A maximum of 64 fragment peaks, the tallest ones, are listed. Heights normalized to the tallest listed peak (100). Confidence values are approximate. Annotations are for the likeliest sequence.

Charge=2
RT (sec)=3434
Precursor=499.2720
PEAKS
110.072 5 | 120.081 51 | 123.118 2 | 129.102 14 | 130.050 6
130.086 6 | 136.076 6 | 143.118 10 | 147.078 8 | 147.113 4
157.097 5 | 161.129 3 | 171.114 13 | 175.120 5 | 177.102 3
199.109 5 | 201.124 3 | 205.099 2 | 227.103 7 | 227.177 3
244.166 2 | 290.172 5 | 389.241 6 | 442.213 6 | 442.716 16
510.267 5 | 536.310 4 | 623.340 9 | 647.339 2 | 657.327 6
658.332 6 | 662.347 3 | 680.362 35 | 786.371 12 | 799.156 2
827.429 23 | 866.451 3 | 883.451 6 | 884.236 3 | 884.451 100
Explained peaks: y1 +K (147.113) | y2 +E(me) (290.172) | y3 +V (389.241) | y4 +F (536.310) | y5 +S (623.340) | y6 +G (680.362) | y7 +F (827.429) | y8 +G (884.451) | b2 +IG (171.114) | y1-H2O (129.102) | y1-NH3 (130.086) | y6-H2O (662.347) | y8-H2O (866.451) | a2 (143.118) | int GF-CO (177.102) | int GF (205.099) | immonium F (120.081)
Candidate sequences:
* IGFGSFVE(me)K (confidence 85%)
PTMs: methylation on E8; Mass error: +1.4 ppm; Order taken from the database: none

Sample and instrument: Source species: Homo sapiens. Conditions of this sample: material: kidney allograft glomeruli (laser-microdissected, FFPE). Proteolytic enzyme: trypsin. Spectrometer: Q Exactive.